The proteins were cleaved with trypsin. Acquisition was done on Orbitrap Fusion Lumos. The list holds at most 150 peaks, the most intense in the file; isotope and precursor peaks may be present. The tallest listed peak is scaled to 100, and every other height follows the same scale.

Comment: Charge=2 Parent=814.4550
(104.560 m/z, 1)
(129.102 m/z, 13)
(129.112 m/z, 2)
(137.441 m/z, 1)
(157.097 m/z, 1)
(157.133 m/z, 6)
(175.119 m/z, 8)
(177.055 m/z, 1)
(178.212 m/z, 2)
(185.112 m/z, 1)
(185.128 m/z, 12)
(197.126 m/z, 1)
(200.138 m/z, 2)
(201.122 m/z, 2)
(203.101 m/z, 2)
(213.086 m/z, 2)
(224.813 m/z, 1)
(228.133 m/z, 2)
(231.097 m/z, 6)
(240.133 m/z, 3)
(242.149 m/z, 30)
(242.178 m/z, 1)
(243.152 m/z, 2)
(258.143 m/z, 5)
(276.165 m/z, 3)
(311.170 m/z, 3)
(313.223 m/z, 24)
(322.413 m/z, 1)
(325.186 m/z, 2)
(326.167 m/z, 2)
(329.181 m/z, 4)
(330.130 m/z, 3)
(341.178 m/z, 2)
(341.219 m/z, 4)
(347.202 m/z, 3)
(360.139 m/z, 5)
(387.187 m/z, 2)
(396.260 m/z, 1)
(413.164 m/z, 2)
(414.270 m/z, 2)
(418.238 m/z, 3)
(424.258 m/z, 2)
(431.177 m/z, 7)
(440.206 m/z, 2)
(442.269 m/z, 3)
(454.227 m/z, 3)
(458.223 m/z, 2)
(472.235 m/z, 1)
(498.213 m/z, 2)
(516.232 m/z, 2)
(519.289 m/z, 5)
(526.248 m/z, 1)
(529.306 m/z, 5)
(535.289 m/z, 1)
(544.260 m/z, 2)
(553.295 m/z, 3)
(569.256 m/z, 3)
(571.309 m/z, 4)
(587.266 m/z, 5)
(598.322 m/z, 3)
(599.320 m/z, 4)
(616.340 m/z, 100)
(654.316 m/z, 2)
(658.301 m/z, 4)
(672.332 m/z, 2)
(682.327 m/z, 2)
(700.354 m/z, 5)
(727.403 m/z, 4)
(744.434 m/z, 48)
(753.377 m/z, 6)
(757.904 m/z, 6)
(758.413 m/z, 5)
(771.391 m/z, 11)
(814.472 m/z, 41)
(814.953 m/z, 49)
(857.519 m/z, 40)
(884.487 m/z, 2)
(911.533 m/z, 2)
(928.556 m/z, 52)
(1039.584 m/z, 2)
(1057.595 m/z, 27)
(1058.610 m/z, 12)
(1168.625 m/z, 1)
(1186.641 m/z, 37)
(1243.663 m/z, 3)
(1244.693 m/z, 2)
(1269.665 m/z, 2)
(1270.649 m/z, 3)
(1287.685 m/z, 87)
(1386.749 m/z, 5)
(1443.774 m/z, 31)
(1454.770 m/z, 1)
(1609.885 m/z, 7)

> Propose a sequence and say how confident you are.
* LAGVTEEALKPTAATR | very high

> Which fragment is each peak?
175.12 y1, 276.17 y2, 347.20 y3, 418.24 y4, 519.29 y5, 616.34 y6, 744.43 y7, 857.52 y8, 928.56 y9, 1057.60 y10, 529.31 y10++, 1186.64 y11, 1287.69 y12, 1386.75 y13, 1443.77 y14, 757.90 y15++, 185.13 b2, 242.15 b3, 341.22 b4, 442.27 b5, 571.31 b6, 700.35 b7, 771.39 b8, 884.49 b9, 727.40 b15++, 598.32 y6-H2O, 599.32 y6-NH3, 911.53 y9-NH3, 1039.58 y10-H2O, 1168.63 y11-H2O, 1269.67 y12-H2O, 1270.65 y12-NH3, 424.26 b5-H2O, 553.30 b6-H2O, 682.33 b7-H2O, 753.38 b8-H2O, 157.13 a2, 313.22 a4, 414.27 a5, 129.10 int. GV-CO, 157.10 int. GV, 201.12 int. VT, 203.10 int. TE-CO, 213.09 int. TE-H2O, 228.13 int. AGV, 231.10 int. TE, 240.13 int. GVT-H2O, 258.14 int. GVT, 329.18 int. AGVT, 330.13 int. EEA, 341.18 int. PTAA, 360.14 int. TEE, 387.19 int. GVTE, 431.18 int. TEEA, 129.11 immonium R, 243.15 b3 isotope

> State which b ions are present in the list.
b2, b3, b4, b5, b6, b7, b8, b9 and b15.

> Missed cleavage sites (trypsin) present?
Count: 0.

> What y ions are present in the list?
y1, y2, y3, y4, y5, y6, y7, y8, y9, y10, y11, y12, y13, y14 and y15.

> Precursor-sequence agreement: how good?
Computed m/z 814.4543, giving +0.8 ppm error.